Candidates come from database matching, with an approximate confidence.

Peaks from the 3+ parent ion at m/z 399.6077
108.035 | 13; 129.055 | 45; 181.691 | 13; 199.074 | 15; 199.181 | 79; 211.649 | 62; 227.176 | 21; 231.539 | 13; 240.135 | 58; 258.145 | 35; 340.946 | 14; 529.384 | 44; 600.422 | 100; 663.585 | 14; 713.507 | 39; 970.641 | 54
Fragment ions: y5 at 600.422 | a2 at 199.181 | int(LGS-18) at 240.135 | y9 at 970.641 | y4 at 529.384 | y6 at 713.507 | int(LGS) at 258.145 | b2 at 227.176
Best hit: LLGSLLALIRK
Match confidence: 90%
Mods: none | Formula: C56H105N15O13 | Calculated monoisotopic mass: 1195.8016 Da | Share of listed intensity explained: 69% | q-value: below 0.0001 | Source protein: PhoH-like protein (phoH, P46343) | Location: 62-72 | Organism: Bacillus subtilis | Neutral mass: 1195.801 Da

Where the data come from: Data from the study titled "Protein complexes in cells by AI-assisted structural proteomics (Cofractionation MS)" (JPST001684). Species: Bacillus subtilis subsp. subtilis str. 168. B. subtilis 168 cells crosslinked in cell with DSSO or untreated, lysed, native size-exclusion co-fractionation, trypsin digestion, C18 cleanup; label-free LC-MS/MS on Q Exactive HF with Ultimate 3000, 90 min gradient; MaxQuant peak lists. The sample: strain: 168. Proteolytic enzyme: trypsin.